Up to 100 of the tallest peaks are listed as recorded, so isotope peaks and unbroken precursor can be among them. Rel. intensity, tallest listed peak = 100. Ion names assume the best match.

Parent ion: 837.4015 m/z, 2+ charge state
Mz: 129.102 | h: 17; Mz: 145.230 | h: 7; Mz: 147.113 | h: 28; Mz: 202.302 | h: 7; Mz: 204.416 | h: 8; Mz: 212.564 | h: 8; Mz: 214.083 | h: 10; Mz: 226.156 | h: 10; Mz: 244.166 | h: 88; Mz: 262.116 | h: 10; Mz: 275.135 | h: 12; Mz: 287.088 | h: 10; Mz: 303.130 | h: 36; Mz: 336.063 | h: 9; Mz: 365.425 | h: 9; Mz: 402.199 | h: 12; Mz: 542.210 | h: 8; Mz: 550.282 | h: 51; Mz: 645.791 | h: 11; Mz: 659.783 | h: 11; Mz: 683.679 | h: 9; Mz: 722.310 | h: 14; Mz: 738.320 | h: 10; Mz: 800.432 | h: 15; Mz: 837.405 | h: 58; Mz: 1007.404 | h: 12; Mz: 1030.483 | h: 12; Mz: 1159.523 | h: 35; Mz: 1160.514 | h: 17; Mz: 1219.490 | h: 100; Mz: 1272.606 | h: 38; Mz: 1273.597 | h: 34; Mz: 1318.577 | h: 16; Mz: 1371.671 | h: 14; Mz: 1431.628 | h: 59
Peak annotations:
ion	m/z
precursor++	837.405
y4+	550.282
y10+	1272.606
b4+	303.130
y9+	1159.523
y6+	800.432
y11+	1371.671
b5+	402.199
y8+	1030.483
a4+	275.135
b3-H2O+	214.083
Candidates:
1) SSGAVIEDDHIPFMR, 0.90
Elemental formula: C72H112N20O24S | Calculated monoisotopic mass: 1672.7879 Da | Intensity explained: 36% | Cleavages seen: 6 of 14 | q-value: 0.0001 | Precursor neutral mass: 1672.788 Da | Order not fixed by the main ion series: S1-A4, H10-I11, P12-R15

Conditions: Organisms in this study: Spodoptera frugiperda and Trichoplusia ni. Protease used: trypsin. Fragment peaks have been charge-reduced to 1+ wherever their charge could be determined.